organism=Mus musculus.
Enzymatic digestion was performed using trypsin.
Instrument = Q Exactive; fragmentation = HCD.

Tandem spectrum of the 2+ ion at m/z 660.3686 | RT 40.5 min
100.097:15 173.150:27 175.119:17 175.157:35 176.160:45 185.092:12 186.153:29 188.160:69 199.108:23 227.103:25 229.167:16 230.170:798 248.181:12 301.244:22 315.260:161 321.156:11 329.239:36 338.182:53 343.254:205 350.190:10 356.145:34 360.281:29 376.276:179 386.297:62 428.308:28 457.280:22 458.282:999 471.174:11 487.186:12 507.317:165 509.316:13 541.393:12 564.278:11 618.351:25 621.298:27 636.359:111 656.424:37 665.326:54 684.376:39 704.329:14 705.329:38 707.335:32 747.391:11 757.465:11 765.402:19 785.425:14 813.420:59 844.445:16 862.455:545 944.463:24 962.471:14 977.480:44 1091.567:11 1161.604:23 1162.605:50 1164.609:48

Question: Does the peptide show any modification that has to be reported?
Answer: Yes, this peptide has a TMT 6/10/11-plex tag on the N-terminus and a TMT 6/10/11-plex tag on K7.

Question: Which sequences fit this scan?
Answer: [TMT6plex]-LDPEEMK[TMT6plex]
Certainty: 99%

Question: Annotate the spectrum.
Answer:
  376.276 y1 +K[TMT6plex]
  507.317 y2 +M
  636.359 y3 +E
  765.402 y4 +E
  862.455 y5 +P
  977.480 y6 +D
  343.254 b1 +[TMT6plex]-L
  458.282 b2 +D
  684.376 b4 +PE
  813.420 b5 +E
  944.463 b6 +M
  618.351 y3-18
  747.391 y4-18
  844.445 y5-18
  315.260 a1
  785.425 a5
  199.108 internal PE-28
  227.103 internal PE
  356.145 internal PEE
  471.174 internal DPEE
  487.186 internal PEEM
  230.170 intact tag

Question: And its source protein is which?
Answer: Mitochondrial import receptor subunit TOM5 homolog (Tomm5, B1AXP6), residues 11 to 17.